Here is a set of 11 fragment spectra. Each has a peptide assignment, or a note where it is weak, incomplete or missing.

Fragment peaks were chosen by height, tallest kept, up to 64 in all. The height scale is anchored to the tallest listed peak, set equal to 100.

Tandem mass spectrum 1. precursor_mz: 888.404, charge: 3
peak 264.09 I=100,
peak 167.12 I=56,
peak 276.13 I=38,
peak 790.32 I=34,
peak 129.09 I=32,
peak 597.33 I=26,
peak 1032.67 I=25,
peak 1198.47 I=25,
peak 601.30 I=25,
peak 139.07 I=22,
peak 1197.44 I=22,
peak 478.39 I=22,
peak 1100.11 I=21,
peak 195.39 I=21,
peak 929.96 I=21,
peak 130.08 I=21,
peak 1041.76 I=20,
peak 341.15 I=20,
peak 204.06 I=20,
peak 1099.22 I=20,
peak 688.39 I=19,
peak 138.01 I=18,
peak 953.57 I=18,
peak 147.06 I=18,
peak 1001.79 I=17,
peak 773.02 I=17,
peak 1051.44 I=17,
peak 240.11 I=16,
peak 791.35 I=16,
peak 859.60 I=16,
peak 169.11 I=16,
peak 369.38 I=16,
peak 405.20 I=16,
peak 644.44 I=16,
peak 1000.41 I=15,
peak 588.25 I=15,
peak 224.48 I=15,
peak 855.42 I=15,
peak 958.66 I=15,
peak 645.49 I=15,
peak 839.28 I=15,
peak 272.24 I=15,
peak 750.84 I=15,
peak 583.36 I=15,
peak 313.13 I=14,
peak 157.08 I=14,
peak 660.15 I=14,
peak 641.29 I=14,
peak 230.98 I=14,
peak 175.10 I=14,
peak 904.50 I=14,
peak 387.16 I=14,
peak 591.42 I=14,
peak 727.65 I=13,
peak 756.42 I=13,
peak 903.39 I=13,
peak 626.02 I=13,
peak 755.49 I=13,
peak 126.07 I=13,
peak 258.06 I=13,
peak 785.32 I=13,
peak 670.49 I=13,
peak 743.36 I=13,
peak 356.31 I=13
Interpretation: not identified

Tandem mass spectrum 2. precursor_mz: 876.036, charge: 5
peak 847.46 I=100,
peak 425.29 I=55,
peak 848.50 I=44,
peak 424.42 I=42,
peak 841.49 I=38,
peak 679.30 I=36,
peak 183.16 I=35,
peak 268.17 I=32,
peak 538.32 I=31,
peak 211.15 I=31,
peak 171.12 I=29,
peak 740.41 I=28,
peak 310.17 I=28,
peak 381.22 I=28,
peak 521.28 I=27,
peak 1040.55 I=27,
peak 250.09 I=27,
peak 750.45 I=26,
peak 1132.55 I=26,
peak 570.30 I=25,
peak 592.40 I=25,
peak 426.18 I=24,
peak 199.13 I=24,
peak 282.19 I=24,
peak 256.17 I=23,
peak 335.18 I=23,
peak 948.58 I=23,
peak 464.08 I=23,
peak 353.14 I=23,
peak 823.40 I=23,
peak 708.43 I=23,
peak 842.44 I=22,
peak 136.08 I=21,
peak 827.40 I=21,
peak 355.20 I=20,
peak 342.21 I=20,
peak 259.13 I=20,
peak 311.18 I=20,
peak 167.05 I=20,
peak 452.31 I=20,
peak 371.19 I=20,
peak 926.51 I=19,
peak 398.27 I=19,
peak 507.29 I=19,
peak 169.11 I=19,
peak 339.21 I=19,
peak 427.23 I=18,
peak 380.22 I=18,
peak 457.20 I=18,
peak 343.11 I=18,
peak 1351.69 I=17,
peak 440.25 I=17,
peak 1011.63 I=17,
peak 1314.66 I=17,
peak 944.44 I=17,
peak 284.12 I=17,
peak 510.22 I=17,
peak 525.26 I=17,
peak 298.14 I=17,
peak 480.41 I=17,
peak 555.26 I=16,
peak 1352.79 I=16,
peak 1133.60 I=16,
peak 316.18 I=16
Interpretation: none found

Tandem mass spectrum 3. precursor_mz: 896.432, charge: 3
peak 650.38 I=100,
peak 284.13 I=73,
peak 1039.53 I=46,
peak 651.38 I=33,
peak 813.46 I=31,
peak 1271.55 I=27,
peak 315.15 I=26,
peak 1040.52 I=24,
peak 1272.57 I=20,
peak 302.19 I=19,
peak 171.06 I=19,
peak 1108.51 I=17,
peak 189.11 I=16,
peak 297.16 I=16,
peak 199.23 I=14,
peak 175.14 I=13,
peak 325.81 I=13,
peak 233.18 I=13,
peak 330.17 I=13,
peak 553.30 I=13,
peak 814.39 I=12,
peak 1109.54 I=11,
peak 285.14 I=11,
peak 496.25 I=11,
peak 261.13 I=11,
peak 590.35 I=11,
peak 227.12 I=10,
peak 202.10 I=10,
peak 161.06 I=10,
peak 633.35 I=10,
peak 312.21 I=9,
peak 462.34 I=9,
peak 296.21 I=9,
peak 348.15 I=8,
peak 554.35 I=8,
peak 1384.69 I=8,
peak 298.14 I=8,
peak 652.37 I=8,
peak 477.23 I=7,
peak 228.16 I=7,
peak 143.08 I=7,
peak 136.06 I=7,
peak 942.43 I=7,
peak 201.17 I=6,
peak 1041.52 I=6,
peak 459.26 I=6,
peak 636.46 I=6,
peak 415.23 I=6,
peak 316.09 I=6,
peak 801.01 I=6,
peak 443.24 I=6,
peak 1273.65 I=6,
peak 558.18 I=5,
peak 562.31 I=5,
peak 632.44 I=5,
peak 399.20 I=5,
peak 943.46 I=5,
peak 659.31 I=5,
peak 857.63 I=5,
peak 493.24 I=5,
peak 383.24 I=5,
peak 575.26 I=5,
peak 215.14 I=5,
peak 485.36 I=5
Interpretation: STLINSLFLTDLYS[+79.9663]PEYPGPSHR (firm)
Source protein: Septin-7 (Septin7, O55131); Location: 63-85
Fragment annotation:
- 136.06: Imm-Y
- 161.06: a2
- 171.06: b2-H2O
- 175.14: y1
- 189.11: b2
- 284.13: b3-H2O
- 302.19: b3
- 312.21: y2
- 325.81: y6++
- 399.20: y3
- 415.23: b4
- 496.25: y4
- 553.30: y5
- 632.44: y6-H2O
- 633.35: y6-NH3
- 636.46: y11-H3PO4++
- 650.38: y6
- 651.38: y6 M+1
- 801.01: y14-H3PO4++
- 813.46: y7
- 814.39: y7 M+1
- 857.63: y15-H3PO4++
- 942.43: y8
- 1039.53: y9
- 1040.52: y9 M+1
- 1108.51: y10-H3PO4
- 1109.54: y10-H3PO4 M+1
- 1271.55: y11-H3PO4
- 1272.57: y11-H3PO4 M+1
- 1384.69: y12-H3PO4

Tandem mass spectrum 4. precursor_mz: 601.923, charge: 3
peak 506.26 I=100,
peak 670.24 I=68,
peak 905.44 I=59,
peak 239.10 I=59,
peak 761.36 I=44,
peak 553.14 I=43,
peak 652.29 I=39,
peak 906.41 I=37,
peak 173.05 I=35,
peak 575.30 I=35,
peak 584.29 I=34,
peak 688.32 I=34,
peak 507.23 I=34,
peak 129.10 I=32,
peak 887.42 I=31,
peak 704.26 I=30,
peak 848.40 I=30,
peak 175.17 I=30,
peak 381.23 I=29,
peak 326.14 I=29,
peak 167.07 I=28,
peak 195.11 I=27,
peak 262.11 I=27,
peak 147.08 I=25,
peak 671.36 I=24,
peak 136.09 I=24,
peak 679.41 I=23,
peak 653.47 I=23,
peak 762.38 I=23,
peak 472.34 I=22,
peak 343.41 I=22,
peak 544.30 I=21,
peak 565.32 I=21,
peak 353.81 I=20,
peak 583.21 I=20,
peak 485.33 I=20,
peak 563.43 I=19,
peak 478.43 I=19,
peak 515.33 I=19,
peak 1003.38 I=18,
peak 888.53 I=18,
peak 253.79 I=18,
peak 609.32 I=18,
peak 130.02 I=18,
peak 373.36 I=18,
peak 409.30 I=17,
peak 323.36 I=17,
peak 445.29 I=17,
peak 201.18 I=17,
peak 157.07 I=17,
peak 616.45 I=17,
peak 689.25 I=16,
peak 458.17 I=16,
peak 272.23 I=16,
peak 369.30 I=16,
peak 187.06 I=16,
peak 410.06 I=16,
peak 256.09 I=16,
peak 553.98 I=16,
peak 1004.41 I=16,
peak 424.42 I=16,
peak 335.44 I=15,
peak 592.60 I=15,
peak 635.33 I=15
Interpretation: THSTSSSIGSGES[+79.9663]PFSR (firm)
Source protein: Protein NDRG3 (Ndrg3, Q9QYF9); Location: 329-345
Fragment annotation:
- 157.07: y1-H2O
- 175.17: y1
- 239.10: b2
- 253.79: y4++
- 262.11: y2
- 326.14: b3
- 409.30: y3
- 506.26: y4
- 507.23: y4 M+1
- 575.30: y5-H3PO4
- 583.21: b6-H2O
- 670.24: b7-H2O
- 671.36: b7-H2O M+1
- 688.32: b7
- 704.26: y6-H3PO4
- 761.36: y7-H3PO4
- 762.38: y7-H3PO4 M+1
- 848.40: y8-H3PO4
- 905.44: y9-H3PO4
- 906.41: y9-H3PO4 M+1
- 1003.38: y9

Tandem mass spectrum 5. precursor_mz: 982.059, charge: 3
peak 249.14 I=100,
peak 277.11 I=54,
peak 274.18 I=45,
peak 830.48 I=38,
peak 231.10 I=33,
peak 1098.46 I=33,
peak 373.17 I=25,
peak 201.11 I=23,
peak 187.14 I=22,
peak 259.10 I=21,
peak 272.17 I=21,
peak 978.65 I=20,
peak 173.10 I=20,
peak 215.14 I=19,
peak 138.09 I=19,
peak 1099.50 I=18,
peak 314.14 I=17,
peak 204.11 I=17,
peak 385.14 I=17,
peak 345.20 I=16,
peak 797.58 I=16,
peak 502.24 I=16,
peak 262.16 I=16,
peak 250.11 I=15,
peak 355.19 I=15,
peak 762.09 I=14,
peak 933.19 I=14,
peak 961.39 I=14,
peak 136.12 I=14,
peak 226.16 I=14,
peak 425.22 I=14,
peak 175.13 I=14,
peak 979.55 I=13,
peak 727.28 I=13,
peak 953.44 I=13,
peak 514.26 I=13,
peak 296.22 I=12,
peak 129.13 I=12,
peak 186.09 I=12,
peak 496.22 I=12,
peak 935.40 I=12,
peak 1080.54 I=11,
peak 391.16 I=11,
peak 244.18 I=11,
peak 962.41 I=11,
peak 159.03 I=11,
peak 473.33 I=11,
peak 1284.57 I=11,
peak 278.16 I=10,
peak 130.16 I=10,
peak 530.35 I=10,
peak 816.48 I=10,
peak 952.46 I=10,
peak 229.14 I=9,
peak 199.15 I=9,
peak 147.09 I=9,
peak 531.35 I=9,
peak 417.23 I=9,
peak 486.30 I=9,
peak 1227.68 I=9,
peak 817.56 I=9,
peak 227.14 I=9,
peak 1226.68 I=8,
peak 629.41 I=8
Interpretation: no reliable match

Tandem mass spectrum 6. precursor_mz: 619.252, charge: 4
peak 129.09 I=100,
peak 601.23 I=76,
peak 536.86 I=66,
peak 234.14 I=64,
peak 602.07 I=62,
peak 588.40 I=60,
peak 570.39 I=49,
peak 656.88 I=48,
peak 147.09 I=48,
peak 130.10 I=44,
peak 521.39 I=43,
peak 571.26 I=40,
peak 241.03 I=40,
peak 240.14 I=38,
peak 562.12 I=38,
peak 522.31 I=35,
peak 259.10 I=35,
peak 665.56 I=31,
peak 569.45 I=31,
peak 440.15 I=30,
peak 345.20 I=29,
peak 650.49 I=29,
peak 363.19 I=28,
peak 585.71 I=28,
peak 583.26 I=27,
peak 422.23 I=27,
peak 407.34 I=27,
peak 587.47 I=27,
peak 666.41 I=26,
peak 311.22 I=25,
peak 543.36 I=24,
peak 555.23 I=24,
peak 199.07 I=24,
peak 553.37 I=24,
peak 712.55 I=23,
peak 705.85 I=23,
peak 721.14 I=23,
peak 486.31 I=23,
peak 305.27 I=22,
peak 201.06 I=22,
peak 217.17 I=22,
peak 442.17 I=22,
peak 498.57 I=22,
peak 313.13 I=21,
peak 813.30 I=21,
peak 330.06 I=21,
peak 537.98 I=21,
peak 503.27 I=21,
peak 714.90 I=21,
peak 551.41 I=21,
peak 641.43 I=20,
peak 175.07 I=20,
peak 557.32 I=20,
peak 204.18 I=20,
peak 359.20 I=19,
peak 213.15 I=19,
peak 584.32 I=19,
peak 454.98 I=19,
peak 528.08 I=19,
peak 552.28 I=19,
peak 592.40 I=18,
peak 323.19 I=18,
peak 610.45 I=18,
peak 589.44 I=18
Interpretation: EKAEEEGGSEEEGSDRS[+79.9663]PQESK (good); alternatively EKAEEEGGSEEEGS[+79.9663]DRSPQESK (speculative)
Localization is not certain.
Source protein: Neurofilament medium polypeptide (Nefm, P08553); Location: 707-728
Fragment annotation, taking the likeliest candidate:
- 129.09: y1-H2O
- 147.09: y1
- 234.14: y2
- 240.14: b2-H2O
- 311.22: b3-H2O
- 345.20: y3-H2O
- 363.19: y3
- 440.15: b4-H2O
- 588.40: y5 or b11++
- 650.49: y11++
- 714.90: y12++
- 813.30: b8-NH3 or y7-H3PO4

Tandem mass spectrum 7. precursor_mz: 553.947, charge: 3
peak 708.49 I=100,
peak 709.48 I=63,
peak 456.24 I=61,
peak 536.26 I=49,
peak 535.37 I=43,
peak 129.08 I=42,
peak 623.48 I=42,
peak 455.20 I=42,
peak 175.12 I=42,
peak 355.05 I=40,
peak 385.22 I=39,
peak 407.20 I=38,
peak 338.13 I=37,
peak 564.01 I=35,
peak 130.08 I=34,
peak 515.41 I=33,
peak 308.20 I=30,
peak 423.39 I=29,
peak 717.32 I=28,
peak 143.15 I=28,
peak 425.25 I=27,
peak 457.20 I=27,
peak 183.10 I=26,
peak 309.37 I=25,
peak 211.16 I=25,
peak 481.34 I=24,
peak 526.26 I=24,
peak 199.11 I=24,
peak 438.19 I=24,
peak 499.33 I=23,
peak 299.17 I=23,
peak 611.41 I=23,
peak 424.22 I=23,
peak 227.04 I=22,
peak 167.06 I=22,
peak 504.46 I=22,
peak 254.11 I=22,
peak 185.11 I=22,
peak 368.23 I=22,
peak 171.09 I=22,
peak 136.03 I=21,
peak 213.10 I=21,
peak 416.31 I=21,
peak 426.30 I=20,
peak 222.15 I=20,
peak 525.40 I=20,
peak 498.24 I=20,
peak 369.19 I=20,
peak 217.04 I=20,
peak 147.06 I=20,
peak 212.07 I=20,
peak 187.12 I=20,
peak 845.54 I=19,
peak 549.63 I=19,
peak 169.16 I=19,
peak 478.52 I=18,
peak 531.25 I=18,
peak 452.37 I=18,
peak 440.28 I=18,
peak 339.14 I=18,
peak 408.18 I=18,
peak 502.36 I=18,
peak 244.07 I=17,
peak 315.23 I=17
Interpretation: GASTFS[+79.9663]PSHPLLPLR (good)
Source protein: Calmodulin-regulated spectrin-associated protein 1 (Camsap1, A2AHC3); Location: 410-424
Fragment annotation:
- 129.08: b2
- 175.12: y1
- 299.17: b4-H2O
- 368.23: y3-NH3
- 385.22: y3
- 423.39: y7++
- 481.34: y4-NH3
- 498.24: y4
- 515.41: y9++
- 525.40: b10++
- 535.37: y14+++
- 611.41: y5
- 623.48: y11-H3PO4++
- 708.49: y6
- 717.32: b8-H3PO4 or y13-H3PO4++
- 845.54: y7

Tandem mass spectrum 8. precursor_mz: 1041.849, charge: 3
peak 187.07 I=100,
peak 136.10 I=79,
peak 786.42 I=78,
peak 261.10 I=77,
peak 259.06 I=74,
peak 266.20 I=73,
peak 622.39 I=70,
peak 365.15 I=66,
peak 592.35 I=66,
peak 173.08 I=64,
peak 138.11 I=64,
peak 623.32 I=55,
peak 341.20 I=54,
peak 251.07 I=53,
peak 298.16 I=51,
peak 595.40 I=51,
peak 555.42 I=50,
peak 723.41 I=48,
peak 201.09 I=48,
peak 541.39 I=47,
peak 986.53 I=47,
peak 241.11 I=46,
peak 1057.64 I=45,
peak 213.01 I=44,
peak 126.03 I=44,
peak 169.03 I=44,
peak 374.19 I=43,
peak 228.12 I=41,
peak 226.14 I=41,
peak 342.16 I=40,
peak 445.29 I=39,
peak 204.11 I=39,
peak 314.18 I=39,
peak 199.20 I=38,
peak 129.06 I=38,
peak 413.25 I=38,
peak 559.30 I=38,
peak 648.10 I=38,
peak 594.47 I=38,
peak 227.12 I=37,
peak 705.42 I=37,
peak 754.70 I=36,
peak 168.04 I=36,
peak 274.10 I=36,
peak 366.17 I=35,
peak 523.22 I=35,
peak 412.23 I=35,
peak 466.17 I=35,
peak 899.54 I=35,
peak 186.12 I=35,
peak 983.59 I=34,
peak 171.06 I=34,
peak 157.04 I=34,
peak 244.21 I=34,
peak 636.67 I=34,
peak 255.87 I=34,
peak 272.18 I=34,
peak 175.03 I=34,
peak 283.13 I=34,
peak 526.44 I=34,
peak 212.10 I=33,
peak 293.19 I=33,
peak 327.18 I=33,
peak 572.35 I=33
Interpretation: not identified

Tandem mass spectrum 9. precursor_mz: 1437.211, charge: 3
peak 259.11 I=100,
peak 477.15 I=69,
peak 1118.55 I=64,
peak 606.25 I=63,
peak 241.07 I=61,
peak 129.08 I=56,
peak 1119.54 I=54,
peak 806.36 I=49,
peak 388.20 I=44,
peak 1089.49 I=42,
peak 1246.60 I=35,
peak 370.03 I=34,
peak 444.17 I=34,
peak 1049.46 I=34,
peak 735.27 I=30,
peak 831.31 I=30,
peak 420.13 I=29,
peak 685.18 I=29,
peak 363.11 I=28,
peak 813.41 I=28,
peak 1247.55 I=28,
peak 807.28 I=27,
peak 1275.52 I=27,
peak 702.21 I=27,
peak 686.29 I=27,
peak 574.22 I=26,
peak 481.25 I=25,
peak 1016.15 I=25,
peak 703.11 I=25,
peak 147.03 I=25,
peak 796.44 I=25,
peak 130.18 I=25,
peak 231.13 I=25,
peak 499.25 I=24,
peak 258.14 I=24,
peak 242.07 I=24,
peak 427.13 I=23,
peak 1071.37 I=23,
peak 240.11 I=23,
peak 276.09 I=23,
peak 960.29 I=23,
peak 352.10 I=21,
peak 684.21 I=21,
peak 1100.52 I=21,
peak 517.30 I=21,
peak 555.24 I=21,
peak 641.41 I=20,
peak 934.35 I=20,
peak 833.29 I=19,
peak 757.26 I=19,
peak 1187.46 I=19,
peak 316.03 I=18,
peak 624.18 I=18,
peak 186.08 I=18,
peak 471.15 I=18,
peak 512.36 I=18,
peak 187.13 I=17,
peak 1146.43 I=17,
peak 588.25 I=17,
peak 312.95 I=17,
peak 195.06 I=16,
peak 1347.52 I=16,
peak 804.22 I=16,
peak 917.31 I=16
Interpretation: EEEEEGEKEEEEEGQEEEEEEDEGVKS[+79.9663]DQAEEGGSEK selected as M+1 (firm)
Source protein: Neurofilament medium polypeptide (Nefm, P08553); Location: 511-547
Fragment annotation:
- 129.08: y1-H2O
- 147.03: y1
- 231.13: a2
- 241.07: b2-H2O
- 258.14: y2-H2O
- 259.11: b2
- 276.09: y2
- 363.11: y3
- 370.03: b3-H2O
- 388.20: b3
- 420.13: y4
- 477.15: y5
- 499.25: b4-H2O
- 517.30: b4
- 588.25: y6-H2O
- 606.25: y6
- 685.18: b6-H2O
- 735.27: y7
- 806.36: y8
- 807.28: y8 M+1
- 917.31: y9-NH3
- 934.35: y9
- 960.29: b8
- 1049.46: y10
- 1071.37: b9-H2O
- 1089.49: b9 or b18++
- 1118.55: y11-H3PO4
- 1119.54: y11-H3PO4 M+1
- 1146.43: y21-H3PO4++
- 1246.60: y12-H3PO4
- 1247.55: y12-H3PO4 M+1
- 1347.52: b11

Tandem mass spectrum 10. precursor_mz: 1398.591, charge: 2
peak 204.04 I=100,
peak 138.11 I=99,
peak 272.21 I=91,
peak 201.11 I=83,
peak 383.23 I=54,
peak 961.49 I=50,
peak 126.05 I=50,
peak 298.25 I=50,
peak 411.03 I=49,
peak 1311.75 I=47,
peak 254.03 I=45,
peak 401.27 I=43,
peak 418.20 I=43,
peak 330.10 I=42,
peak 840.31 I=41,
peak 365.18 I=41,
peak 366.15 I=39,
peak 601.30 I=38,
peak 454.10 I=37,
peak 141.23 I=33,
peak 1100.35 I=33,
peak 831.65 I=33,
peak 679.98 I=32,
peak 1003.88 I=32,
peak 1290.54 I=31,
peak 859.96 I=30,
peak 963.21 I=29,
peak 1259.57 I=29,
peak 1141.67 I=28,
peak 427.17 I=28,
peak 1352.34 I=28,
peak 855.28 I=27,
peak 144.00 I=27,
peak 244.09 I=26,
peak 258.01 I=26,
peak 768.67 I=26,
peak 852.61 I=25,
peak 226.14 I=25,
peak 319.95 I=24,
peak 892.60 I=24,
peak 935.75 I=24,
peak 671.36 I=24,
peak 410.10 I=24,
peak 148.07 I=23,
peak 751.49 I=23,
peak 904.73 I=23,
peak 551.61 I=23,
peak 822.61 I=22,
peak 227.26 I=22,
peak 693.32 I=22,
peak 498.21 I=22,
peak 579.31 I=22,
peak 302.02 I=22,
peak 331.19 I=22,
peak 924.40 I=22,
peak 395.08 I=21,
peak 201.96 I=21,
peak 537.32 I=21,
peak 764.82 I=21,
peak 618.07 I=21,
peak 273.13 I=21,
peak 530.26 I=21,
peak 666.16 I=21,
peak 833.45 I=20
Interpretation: EAAEAEPAEPSSPAAEAEGAS[+79.9663]ASSTSSPK (tentative); alternatively EAAEAEPAEPSSPAAEAEGASAS[+79.9663]STSSPK (speculative); alternatively EAAEAEPAEPSSPAAEAEGASASS[+79.9663]TSSPK (speculative); alternatively EAAEAEPAEPSSPAAEAEGASASST[+79.9663]SSPK (speculative)
Localization is not certain.
Source protein: Myristoylated alanine-rich C-kinase substrate (Marcks, P26645); Location: 102-130
Fragment annotation, taking the likeliest candidate:
- 201.11: b2
- 226.14: y2-H2O
- 244.09: a3 or y2
- 272.21: b3
- 331.19: y3
- 383.23: b4-H2O
- 401.27: b4
- 418.20: y4
- 601.30: b6
- 693.32: y7
- 751.49: b8-H2O
- 833.45: y9-H3PO4
- 852.61: y19-H3PO4++
- 892.60: y19-H2O++
- 961.49: y11-H3PO4
- 1259.57: y13
- 1290.54: y14-H3PO4

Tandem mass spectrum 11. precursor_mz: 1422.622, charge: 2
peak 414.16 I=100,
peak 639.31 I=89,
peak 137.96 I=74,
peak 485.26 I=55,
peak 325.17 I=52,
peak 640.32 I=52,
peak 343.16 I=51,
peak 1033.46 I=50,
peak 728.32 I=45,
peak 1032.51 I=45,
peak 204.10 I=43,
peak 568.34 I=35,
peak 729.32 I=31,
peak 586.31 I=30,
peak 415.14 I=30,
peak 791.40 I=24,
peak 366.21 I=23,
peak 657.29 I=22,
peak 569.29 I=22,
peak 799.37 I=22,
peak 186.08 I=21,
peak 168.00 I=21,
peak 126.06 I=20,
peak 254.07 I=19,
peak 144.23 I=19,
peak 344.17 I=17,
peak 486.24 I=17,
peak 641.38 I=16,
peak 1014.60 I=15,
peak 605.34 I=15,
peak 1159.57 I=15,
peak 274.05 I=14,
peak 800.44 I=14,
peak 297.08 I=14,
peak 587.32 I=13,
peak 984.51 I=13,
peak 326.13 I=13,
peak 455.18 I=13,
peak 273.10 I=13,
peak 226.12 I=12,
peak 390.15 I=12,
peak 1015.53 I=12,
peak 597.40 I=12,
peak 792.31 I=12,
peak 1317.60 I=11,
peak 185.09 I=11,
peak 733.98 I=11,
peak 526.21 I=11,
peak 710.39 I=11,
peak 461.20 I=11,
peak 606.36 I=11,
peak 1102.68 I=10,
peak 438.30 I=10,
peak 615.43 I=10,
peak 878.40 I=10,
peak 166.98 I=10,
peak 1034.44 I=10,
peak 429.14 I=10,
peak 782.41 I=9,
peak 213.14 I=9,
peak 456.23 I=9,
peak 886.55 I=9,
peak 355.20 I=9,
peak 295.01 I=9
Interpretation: none found

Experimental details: The sample was prepared from Mus musculus. Measured on Orbitrap Fusion Lumos. The fragment scans are low resolution (about ±0.5 m/z).